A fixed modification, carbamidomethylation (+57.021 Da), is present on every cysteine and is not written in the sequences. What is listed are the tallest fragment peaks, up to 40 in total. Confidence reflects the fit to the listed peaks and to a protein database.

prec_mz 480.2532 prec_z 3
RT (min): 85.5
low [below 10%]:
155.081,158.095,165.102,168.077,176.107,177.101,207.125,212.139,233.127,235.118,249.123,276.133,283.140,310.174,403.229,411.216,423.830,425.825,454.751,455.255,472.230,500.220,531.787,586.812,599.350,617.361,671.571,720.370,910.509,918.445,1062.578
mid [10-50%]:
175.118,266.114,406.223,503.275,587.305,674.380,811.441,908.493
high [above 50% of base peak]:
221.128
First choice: TFQGPPHGITVER
Probability: 0.99
Matched intensity: 81%; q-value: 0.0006; Measured neutral mass: 1437.738 Da; Order not fixed by the main ion series: T1-F2, I9-T10, V11-E12
Fragment annotation:
155.081 internal GP
158.095 y1-NH3
175.118 y1
207.125 internal PH-CO
221.128 a2
235.118 internal PH
249.123 b2
276.133 internal FQ
283.140 internal QGP
403.229 y3
406.223 y7 2+
454.751 y8 2+
503.275 y9 2+
531.787 y10 2+
586.812 y11-H2O 2+
587.305 y11-NH3 2+
599.350 y5-H2O
617.361 y5
674.380 y6
811.441 y7
908.493 y8
918.445 b9-NH3
1062.578 y10

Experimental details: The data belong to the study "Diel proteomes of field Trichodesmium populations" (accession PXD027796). Conditions of this sample: organism: Trichodesmium; material: colonies of mixed morphology; setting: open ocean surface, subtropical Atlantic; extract: SDS protein extract, tryptic digest. The sample was digested using trypsin. MS used: Q Exactive HF.